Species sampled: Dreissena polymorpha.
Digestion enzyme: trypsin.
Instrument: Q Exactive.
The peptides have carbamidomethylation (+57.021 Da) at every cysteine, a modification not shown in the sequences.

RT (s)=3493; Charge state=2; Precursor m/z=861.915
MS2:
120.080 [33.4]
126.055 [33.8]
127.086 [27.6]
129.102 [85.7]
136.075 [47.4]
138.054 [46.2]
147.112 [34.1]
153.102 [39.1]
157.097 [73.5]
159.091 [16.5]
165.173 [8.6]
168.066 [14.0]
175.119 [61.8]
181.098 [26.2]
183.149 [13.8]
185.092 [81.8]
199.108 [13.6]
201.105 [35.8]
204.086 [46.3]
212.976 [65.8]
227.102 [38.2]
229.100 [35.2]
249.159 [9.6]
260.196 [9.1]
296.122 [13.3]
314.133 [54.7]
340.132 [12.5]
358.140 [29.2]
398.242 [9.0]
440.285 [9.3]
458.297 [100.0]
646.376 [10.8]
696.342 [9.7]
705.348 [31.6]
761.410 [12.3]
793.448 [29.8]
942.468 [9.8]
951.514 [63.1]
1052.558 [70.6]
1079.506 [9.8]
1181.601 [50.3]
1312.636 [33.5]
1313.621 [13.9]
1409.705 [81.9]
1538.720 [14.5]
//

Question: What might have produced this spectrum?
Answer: SPEPMETGTFSTPTLK 99%

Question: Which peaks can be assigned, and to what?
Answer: 147.112 y_1; 260.196 y_2; 458.297 y_4; 646.376 y_6; 793.448 y_7; 951.514 y_9; 1052.558 y_10; 1181.601 y_11; 1312.636 y_12; 1409.705 y_13; 705.348 y_13^2; 1538.720 y_14; 185.092 b_2; 314.133 b_3; 129.102 y_1-H2O; 440.285 y_4-H2O; 696.342 y_13-H2O^2; 296.122 b_3-H2O; 157.097 a_2; 181.098 int(TP-H2O); 199.108 int(TP); 201.105 int(PM-CO); 227.102 int(PE); 229.100 int(PM); 340.132 int(EPM-H2O); 358.140 int(EPM); 120.080 immonium F

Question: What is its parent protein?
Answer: Uncharacterized protein (DPMN_015480, A0A9D4NB41), residues 639 to 654.

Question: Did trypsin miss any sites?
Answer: Count: 0.

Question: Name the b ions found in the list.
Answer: b2 and b3.